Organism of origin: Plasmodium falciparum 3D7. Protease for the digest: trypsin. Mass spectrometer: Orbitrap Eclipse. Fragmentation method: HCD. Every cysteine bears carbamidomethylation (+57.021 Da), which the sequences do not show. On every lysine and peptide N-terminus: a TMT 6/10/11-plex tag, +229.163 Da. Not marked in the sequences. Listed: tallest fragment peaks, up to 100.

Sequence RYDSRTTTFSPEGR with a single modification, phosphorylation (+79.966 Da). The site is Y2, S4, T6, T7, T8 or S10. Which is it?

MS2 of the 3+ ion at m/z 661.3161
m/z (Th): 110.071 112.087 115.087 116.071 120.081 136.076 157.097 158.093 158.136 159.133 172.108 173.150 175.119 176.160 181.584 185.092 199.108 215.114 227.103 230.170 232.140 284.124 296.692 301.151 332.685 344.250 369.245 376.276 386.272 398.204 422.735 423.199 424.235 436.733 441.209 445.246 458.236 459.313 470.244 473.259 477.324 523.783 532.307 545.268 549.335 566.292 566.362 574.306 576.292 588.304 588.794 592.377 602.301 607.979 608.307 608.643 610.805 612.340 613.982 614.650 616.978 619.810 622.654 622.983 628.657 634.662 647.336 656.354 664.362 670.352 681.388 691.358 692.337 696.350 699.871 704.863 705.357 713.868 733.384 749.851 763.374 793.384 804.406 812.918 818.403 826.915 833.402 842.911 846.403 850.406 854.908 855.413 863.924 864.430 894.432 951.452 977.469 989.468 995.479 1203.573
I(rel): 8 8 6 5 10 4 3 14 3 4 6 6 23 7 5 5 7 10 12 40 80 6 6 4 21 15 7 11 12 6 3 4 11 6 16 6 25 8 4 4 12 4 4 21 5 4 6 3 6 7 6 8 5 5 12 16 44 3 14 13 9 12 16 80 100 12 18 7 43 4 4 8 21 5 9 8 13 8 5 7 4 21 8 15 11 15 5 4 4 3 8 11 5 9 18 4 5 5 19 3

The ions b3++ at 332.685, b2 at 549.335 and b3 at 664.362 fit S4 and not Y2. The signal assigned to y10++ at 576.292 and y9 at 995.479 is compatible with S4 and not with T6. S4 accounts for y10++ at 576.292, y8 at 894.432 and y9 at 995.479, which T7 cannot do. Site: S4. Peptide: RYDS[Phospho]RTTTFSPEGR.

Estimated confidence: 0.99
Annotation: 628.657 is parent-H3PO4+++, 232.140 is y2, 610.805 is y11-H3PO4++, 664.362 is b3, 230.170 is cleaved tag, 458.236 is y4, 175.119 is y1, 692.337 is y6, 545.268 is y5, 793.384 is y7, 332.685 is b3++, 995.479 is y9, 647.336 is b3-NH3, 894.432 is y8, 441.209 is y4-NH3, 826.915 is b12-H3PO4++, 158.093 is y1-NH3, 227.103 is int. PE, 386.272 is b1, 215.114 is y2-NH3, 120.081 is imm(F), 713.868 is b10-H3PO4++, 112.087 is imm(R-NH3), 749.851 is y13-H3PO4++, 199.108 is int. PE-CO, 445.246 is b5-H3PO4++, 576.292 is y10++, 284.124 is int. PEG, 185.092 is int. SP, 977.469 is y9-H2O, 733.384 is b4-H3PO4, 549.335 is b2, 136.076 is imm(Y), 532.307 is b2-NH3, 670.352 is b9-H3PO4++, 157.097 is int. SP-CO